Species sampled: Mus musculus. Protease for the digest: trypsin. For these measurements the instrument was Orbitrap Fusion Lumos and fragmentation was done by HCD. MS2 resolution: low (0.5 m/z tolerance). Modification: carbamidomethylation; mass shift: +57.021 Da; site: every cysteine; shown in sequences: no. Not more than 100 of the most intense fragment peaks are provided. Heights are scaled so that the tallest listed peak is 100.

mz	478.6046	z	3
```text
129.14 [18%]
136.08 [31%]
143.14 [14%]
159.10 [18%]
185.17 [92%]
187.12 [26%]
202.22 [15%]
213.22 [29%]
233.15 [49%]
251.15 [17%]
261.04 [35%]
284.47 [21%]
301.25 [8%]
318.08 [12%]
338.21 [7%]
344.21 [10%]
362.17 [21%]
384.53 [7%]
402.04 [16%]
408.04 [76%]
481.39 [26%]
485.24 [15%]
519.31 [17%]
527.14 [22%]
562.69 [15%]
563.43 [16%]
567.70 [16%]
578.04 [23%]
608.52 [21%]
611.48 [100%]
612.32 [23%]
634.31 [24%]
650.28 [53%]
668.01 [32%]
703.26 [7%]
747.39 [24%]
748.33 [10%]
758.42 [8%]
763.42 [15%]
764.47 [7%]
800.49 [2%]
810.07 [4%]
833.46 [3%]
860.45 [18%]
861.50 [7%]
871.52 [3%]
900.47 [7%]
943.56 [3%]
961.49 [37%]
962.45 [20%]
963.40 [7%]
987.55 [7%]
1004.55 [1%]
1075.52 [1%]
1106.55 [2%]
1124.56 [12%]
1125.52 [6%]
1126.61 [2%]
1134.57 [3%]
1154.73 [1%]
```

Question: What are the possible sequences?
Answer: LVPYTLLDDRTK (prob. 99%)

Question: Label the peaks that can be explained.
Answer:
* 129.14 = y1-H2O
* 136.08 = immonium Y
* 185.17 = a2
* 213.22 = b2
* 344.21 = b6^2
* 408.04 = y10^3
* 481.39 = y8^2
* 519.31 = y4
* 562.69 = y9^2
* 611.48 = y10^2
* 634.31 = y5
* 747.39 = y6
* 748.33 = y6 isotope
* 800.49 = b7
* 860.45 = y7
* 861.50 = y7 isotope
* 943.56 = y8-H2O
* 961.49 = y8
* 962.45 = y8 isotope
* 1106.55 = y9-H2O
* 1124.56 = y9
* 1125.52 = y9 isotope

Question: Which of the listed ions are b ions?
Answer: b2, b6 and b7.